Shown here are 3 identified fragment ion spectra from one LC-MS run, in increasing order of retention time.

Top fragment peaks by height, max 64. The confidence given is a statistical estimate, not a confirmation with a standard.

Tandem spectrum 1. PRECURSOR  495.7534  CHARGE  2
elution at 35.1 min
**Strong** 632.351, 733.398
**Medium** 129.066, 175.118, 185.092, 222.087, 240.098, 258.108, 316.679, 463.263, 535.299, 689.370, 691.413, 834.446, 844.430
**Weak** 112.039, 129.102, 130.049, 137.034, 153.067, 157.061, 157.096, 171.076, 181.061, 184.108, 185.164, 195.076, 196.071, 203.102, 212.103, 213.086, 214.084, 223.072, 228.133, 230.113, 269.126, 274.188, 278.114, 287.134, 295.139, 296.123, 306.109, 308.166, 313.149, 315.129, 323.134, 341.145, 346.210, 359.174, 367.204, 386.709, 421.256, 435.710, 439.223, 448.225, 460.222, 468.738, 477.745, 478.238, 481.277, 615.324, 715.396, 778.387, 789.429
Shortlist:
#1 (ac)-NTTPNFVR: 99%
Elemental formula: C43H67N13O14 | Calculated monoisotopic mass: 989.4930 Da | Mass error: -0.8 ppm | Matched intensity: 71% | Bond coverage: 7 of 7
Ion assignments:
175.118 → y_1
274.188 → y_2
421.256 → y_3
535.299 → y_4
632.351 → y_5
316.679 → y_5++
733.398 → y_6
367.204 → y_6++
834.446 → y_7
157.061 → b_1
258.108 → b_2
615.324 → y_5-NH3
308.166 → y_5-NH3++
240.098 → b_2-H2O
341.145 → b_3-H2O
129.066 → a_1
230.113 → a_2
184.108 → internal-PN-CO
185.092 → internal-TT-H2O
203.102 → internal-TT
212.103 → internal-PN
295.139 → internal-TPN-H2O
313.149 → internal-TPN
460.222 → internal-TPNF

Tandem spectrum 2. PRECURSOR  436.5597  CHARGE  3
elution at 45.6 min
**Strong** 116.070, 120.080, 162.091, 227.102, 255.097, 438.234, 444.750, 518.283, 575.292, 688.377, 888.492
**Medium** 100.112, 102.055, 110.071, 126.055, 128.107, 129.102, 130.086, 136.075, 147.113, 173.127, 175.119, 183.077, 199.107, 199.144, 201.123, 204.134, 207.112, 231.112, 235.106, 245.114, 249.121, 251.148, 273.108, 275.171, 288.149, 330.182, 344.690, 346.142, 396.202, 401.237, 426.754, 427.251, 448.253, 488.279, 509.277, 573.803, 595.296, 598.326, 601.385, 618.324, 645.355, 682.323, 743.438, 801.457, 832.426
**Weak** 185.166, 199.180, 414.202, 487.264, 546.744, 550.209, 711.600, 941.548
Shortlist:
#1 (ac)-TEFSIIHYAGK: 99%
Elemental formula: C61H90N14O18 | Calculated monoisotopic mass: 1306.6558 Da | Mass error: +1.2 ppm | Matched intensity: 64% | Bond coverage: 9 of 10
Ion assignments:
147.113 → y_1
204.134 → y_2
275.171 → y_3
438.234 → y_4
575.292 → y_5
288.149 → y_5++
688.377 → y_6
344.690 → y_6++
801.457 → y_7
401.237 → y_7++
888.492 → y_8
444.750 → y_8++
518.283 → y_9++
273.108 → b_2
129.102 → y_1-H2O
130.086 → y_1-NH3
509.277 → y_9-H2O++
573.803 → y_10-H2O++
255.097 → b_2-H2O
116.070 → a_1
245.114 → a_2
173.127 → internal-SI-CO
201.123 → internal-SI
207.112 → internal-FS-CO
235.106 → internal-FS
251.148 → internal-IH
102.055 → imm. E
110.071 → imm. H
120.080 → imm. F
136.075 → imm. Y

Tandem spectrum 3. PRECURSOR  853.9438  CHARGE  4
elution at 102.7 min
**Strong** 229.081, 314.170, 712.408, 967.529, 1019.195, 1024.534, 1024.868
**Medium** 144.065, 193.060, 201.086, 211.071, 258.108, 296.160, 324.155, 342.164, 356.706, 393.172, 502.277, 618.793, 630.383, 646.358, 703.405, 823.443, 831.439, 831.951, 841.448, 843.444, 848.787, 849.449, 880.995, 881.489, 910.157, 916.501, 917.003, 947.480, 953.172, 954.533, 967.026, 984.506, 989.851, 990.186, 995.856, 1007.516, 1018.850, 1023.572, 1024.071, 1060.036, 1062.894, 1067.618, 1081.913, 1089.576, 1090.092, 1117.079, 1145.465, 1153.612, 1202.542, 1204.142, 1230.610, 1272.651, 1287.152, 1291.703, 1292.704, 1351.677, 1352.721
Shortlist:
#1 (ac)-EGISQEALHTQMLTAVQEISHLIEPLANAAR: 90%
Elemental formula: C147H242N42O49S | Calculated monoisotopic mass: 3411.7457 Da | Mass error: +0.1 ppm | Matched intensity: 45% | Bond coverage: 14 of 30
Ion assignments:
502.277 → y_5
712.408 → y_7
356.706 → y_7++
841.448 → y_8
954.533 → y_9
1067.618 → y_10
1291.703 → y_12
646.358 → y_12++
831.439 → y_15++
880.995 → y_16++
916.501 → y_17++
967.026 → y_18++
1023.572 → y_19++
1024.534 → y_28+++
229.081 → b_2
342.164 → b_3
618.793 → b_11++
823.443 → y_8-H2O
211.071 → b_2-H2O
324.155 → b_3-H2O
144.065 → a_1
201.086 → a_2
314.170 → a_3
849.449 → parent-H2O++++
967.529 → y_18++ iso1
1024.071 → y_19++ iso1
1292.704 → y_12 iso1

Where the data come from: The material is from Homo sapiens. Digestion: trypsin. Acquired with HCD fragmentation.